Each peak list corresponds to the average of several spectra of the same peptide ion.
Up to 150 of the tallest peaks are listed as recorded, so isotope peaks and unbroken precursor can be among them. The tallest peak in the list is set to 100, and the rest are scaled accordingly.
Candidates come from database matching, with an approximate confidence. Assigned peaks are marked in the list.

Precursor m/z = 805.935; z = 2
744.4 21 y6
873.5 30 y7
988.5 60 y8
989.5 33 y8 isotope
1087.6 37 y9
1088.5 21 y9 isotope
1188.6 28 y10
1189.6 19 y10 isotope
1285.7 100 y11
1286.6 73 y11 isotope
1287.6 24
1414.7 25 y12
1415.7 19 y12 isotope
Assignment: VPEPTVDETIEILR
Probability correct: 99%
Monoisotopic mass: 1609.8563 Da
Matched intensity: 95%
Residues whose order the peaks leave open: V1-P2, T9-R14

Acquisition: Organism(s): Zea mays. Peptides were fragmented with HCD. Expect fragment mass errors of up to 0.5 m/z.